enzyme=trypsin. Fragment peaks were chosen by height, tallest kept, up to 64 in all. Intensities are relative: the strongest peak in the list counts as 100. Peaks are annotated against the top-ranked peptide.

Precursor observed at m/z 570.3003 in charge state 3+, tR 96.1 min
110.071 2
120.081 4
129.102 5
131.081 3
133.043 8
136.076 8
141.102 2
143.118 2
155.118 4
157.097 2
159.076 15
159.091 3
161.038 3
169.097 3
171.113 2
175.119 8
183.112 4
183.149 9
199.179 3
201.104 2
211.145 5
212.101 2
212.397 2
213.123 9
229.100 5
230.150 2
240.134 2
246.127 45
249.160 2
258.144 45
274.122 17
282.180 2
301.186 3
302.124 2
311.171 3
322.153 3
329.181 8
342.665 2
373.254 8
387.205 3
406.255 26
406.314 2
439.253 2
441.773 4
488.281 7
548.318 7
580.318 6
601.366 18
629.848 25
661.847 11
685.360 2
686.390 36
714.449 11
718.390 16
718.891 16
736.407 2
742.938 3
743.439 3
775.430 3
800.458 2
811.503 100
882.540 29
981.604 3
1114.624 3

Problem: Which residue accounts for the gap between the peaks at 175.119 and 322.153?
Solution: Subtraction gives 147.034, which matches the residue mass of methionine (M) with oxidation (147.035).

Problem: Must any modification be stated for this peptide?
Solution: Yep: carbamidomethylation on C1 and oxidation on M12.

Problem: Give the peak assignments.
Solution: 133.043 = a1; 136.076 = Y immonium; 175.119 = y1; 246.127 = a2; 274.122 = b2; 322.153 = y2; 387.205 = b3; 548.318 = y9-CH4SO++; 580.318 = y9++; 629.848 = b10++; 661.847 = y10++; 686.390 = y11-CH4SO++; 718.390 = y11++; 718.891 = y11++ 13C

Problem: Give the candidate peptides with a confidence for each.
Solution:
1. C(cam)LIYTQILRPEM(ox)R | 0.99
Looks chimeric with: TGVAPIIDVVR (2+, m/z 570.34): 159.076 = b2; 258.144 = b3; 329.181 = b4; 373.254 = y3; 488.281 = y4; 601.366 = y5; 714.449 = y6; 811.503 = y7; 882.540 = y8; 981.604 = y9